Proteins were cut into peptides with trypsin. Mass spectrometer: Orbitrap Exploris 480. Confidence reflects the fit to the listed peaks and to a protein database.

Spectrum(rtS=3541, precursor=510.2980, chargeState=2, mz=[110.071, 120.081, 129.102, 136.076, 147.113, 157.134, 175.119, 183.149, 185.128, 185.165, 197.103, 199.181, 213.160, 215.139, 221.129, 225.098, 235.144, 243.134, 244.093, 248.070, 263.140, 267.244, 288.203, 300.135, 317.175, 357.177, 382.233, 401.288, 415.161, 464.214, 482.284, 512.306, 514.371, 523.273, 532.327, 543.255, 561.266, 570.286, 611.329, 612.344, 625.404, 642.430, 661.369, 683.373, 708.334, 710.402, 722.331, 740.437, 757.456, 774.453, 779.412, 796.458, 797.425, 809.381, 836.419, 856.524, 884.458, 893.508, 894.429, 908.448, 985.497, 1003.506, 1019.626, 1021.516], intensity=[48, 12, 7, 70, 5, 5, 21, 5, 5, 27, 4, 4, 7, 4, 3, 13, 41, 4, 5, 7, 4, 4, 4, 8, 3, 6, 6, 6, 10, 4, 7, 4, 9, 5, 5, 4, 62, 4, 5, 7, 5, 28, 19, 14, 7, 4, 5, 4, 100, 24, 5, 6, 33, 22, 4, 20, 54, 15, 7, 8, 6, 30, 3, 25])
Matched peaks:
- 175.119: y1
- 288.203: y2
- 401.288: y3
- 514.371: y4
- 642.430: y5
- 757.456: y6
- 856.524: y7
- 263.140: b2
- 625.404: y5-NH3
- 235.144: a2
- 357.177: int. DQL
- 136.076: Imm-Y
Possible identities:
1. YVDQLLLR - high
Theoretical neutral mass: 1018.5811 Da
Error: +0.3 ppm
Intensity explained: 34%
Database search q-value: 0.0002
Observed mass: 1018.581 Da